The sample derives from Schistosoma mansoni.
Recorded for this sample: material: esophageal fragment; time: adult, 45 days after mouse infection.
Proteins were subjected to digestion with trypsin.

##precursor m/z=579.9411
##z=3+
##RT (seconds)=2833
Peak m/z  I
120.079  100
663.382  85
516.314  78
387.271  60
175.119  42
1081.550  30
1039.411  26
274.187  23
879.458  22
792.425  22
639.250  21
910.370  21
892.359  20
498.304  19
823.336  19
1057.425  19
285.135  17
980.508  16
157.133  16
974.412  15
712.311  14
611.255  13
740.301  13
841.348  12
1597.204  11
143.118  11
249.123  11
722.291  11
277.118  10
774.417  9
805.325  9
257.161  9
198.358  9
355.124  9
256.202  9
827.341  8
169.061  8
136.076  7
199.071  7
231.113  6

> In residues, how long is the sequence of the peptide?
Residues: 15.

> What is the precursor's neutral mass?
Neutral mass: 1736.801 Da; formula: (m/z − 1.00728) × 3.

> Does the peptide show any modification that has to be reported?
The answer is no.

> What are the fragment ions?
175.119 -> y1 | 274.187 -> y2 | 387.271 -> y3 | 516.314 -> y4 | 663.382 -> y5 | 792.425 -> y6 | 879.458 -> y7 | 980.508 -> y8 | 1081.550 -> y9 | 257.161 -> y2-NH3 | 498.304 -> y4-H2O | 774.417 -> y6-H2O | 169.061 -> b2-H2O | 355.124 -> b4-H2O | 639.250 -> b6-H2O | 740.301 -> b7-H2O | 841.348 -> b8-H2O | 1057.425 -> b10-H2O | 249.123 -> int. EF-CO | 277.118 -> int. EF | 285.135 -> int. FH | 120.079 -> Imm-F

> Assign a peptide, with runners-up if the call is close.
1. EGADFHTTSEFEIVR (0.99)

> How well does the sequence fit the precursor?
Calculated m/z 579.9408 implies an error of +0.5 ppm.

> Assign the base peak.
The identity of the m/z 120.079 peak is Imm-F: the immonium ion of phenylalanine.

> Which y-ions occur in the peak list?
y1, y2, y3, y4, y5, y6, y7, y8 and y9.

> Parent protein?
Actin, putative (G4LW08), residues 201 to 215.